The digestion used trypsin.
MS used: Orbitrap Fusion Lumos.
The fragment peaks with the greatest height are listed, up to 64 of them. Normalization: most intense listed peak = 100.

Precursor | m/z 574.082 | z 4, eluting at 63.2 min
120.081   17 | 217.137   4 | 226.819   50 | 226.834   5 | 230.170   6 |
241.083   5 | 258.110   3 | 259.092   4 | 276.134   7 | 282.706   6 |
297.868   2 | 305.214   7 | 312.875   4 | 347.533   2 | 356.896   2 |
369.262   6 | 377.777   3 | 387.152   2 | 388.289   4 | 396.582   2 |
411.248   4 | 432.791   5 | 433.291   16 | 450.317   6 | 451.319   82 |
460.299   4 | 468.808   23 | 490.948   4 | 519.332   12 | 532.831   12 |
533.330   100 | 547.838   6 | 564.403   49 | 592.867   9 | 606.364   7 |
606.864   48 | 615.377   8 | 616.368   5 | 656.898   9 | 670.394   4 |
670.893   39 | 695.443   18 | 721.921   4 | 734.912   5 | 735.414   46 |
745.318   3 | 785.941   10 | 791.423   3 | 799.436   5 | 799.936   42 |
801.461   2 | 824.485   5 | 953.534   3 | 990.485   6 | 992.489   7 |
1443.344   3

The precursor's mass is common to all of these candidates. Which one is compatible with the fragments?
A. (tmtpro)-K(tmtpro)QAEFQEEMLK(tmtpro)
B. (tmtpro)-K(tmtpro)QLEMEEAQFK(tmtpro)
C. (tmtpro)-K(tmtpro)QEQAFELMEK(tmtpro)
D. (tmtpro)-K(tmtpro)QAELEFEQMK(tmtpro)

A, namely (tmtpro)-K(tmtpro)QAEFQEEMLK(tmtpro). b and y ions with a match: 14 for A, 3 for B, 7 for C and 5 for D.

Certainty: 0.99
Ions assigned: {"120.081": "imm(F)", "241.083": "int(EE-H2O)", "258.110": "int(QE)", "259.092": "int(EE)", "276.134": "int(FQ)", "282.706": "y2++", "305.214": "whole tag", "369.262": "b1++", "387.152": "int(QEE)", "433.291": "b2++", "451.319": "y1+", "460.299": "b3-NH3++", "468.808": "b3++", "533.330": "b4++", "564.403": "y2+", "606.864": "b5++", "670.893": "b6++", "695.443": "y3+", "735.414": "b7++", "791.423": "b8-NH3++", "799.936": "b8++", "824.485": "y4+", "953.534": "y5+"}